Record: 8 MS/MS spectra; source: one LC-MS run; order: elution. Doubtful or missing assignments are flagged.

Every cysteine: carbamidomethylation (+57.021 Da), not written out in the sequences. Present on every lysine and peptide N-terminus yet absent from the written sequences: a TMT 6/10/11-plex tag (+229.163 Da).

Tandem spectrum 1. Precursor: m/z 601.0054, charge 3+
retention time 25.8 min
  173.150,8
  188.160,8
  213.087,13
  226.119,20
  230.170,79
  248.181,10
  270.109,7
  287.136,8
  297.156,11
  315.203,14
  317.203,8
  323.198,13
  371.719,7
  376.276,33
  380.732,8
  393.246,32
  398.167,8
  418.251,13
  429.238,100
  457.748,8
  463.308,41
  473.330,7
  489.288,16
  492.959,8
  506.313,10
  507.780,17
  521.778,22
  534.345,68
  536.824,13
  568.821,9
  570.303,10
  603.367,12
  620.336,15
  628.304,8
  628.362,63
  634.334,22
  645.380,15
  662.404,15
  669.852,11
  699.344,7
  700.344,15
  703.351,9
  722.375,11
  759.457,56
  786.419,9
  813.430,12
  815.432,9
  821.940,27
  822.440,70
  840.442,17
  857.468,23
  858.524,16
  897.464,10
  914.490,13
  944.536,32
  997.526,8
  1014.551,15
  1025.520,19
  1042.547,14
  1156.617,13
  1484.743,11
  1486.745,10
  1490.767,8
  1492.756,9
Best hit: no peptide assigned

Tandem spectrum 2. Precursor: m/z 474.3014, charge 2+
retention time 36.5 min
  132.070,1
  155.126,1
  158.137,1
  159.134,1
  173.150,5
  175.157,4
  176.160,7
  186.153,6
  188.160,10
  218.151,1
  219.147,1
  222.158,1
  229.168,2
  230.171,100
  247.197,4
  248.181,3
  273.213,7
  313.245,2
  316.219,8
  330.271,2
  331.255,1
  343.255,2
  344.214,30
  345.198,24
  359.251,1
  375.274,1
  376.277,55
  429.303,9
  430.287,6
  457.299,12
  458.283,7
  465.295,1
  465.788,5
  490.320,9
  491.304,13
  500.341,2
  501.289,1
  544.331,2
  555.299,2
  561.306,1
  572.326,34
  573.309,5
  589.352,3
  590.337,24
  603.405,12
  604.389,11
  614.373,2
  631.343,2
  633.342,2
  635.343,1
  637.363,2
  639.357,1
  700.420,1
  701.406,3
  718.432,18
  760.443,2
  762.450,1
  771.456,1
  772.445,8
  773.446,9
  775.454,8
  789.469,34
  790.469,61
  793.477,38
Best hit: unknown

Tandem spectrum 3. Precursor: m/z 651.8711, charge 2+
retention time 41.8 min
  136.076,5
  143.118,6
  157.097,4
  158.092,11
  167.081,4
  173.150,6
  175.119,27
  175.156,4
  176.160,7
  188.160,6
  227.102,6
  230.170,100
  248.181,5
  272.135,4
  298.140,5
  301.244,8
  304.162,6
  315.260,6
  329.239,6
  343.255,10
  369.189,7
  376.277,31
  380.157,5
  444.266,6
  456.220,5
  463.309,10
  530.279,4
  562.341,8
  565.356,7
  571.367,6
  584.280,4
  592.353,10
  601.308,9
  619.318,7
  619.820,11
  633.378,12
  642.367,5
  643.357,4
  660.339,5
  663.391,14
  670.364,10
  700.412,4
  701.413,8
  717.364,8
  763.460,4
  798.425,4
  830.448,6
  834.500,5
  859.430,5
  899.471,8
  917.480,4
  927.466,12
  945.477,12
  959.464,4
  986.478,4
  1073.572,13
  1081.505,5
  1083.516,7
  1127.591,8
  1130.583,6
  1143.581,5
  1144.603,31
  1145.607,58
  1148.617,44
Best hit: not identified

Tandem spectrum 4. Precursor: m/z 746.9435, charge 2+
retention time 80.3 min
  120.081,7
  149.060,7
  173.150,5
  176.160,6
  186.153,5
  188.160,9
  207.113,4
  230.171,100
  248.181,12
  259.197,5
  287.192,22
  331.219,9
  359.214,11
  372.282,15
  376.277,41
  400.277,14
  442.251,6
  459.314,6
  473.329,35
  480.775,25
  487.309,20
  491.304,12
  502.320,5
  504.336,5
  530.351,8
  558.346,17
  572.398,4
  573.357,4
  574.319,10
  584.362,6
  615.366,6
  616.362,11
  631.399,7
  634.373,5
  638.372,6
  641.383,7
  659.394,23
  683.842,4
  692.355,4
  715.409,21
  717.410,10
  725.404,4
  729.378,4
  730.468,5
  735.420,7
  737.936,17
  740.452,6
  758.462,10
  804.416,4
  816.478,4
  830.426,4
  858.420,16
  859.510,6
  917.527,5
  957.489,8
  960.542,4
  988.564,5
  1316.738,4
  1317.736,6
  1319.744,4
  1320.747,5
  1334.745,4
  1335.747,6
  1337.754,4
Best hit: no confident match

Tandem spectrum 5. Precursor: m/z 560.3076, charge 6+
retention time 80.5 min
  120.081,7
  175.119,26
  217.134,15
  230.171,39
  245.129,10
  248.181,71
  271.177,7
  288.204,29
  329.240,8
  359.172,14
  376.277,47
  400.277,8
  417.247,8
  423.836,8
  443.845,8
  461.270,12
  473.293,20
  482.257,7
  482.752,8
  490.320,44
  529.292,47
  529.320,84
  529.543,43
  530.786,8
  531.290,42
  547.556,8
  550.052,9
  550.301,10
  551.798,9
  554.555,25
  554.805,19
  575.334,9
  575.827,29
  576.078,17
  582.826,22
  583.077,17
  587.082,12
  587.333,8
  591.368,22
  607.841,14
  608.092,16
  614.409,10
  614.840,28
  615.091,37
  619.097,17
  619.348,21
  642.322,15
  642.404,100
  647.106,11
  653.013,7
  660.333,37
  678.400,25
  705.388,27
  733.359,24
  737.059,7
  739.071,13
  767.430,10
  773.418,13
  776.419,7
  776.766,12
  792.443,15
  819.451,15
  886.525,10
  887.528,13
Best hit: none found
Seems to contain ions of: VAEIPFNSTNK, charge 3, m/z 559.99; its peaks: y1 376.277, b2 400.277, y2 490.320, b3 529.320, y3 591.368, b4 642.404, y4 678.400, y5 792.443, b6 886.525

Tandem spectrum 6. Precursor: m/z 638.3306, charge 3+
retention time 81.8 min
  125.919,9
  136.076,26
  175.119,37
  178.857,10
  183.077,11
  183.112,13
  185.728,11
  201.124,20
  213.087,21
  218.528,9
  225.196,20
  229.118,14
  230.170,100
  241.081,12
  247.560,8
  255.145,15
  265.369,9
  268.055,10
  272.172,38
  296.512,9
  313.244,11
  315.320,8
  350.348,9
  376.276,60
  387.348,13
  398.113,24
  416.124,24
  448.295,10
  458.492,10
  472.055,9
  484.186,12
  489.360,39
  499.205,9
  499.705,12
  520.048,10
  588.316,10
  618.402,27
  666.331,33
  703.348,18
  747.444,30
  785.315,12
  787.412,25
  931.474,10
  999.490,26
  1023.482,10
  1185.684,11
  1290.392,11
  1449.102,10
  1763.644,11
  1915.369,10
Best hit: not identified

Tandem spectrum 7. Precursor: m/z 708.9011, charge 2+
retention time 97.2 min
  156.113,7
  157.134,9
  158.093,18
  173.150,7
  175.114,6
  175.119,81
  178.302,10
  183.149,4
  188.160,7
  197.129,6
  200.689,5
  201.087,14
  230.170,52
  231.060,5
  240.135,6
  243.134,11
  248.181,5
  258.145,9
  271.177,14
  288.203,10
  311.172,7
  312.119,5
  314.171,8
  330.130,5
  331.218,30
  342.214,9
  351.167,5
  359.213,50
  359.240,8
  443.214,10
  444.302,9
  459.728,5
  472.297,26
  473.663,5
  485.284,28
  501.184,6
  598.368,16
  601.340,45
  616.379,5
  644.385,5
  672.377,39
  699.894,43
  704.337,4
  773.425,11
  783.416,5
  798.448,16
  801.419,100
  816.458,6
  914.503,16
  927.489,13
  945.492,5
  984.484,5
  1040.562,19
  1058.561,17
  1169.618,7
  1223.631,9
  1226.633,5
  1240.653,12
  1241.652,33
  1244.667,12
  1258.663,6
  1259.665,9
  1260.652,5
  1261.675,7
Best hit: none found

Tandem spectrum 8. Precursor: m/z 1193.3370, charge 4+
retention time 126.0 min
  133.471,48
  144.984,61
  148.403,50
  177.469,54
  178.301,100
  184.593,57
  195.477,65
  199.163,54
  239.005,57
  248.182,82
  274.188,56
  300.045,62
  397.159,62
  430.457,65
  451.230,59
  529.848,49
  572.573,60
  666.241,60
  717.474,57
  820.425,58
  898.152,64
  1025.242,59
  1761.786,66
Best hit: M[+15.9949]DIPNTFQIDVMYEEEPLKDYYTLM[+15.9949]DIAYIYTWR, 0.30 or M[+15.9949]DIPNTFQIDVM[+15.9949]YEEEPLKDYYTLMDIAYIYTWR, 0.25
What each peak is, taking the likeliest candidate: {"y6++": 451.230}

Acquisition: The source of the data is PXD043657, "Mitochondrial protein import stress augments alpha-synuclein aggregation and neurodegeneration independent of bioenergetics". organism=Mus musculus. Sample conditions: material: spinal cord, Triton X-100 insoluble fraction; extract: 0.5% Triton X-100 insoluble fraction. Digest: trypsin. Acquired on Orbitrap Fusion Lumos.